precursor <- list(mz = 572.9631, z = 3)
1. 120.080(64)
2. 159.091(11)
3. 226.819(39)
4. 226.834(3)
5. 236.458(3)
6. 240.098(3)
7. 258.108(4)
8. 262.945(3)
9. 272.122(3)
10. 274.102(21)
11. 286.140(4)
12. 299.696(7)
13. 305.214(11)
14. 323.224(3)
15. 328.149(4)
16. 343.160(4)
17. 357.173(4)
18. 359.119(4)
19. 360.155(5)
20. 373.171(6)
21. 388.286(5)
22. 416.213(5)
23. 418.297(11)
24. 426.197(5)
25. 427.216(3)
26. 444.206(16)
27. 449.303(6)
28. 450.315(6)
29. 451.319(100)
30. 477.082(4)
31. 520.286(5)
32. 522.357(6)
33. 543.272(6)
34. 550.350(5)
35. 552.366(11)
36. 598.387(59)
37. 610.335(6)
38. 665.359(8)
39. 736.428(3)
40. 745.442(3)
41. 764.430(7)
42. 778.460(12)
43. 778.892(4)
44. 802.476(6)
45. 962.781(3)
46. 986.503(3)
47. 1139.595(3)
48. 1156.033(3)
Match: TGDVAVADADGFFK(tmtpro) 0.99
Elemental formula: C71[13C]7H118N16[15N]2O25 | Calculated mass: 1715.8691 Da | Mass error: -1.0 ppm | Matched intensity: 63% | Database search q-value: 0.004 | Measured neutral mass: 1715.867 Da | Order not fixed by the main ion series: T1-D3, A7-D10, G11-F12
Peak labels: 451.319 (y1), 598.387 (y2), 299.696 (y2++), 802.476 (y4), 274.102 (b3), 373.171 (b4), 444.206 (b5), 543.272 (b6), 426.197 (b5-H2O), 416.213 (a5), 258.108 (int ADA), 272.122 (int GDV), 286.140 (int DVA), 343.160 (int GDVA), 357.173 (int AVAD), 359.119 (int DADG), 120.080 (imm(F)), 305.214 (whole tag)

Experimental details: The protein sample was treated with trypsin for digestion. The mass spectrometer used for acquisition was Orbitrap Fusion Lumos.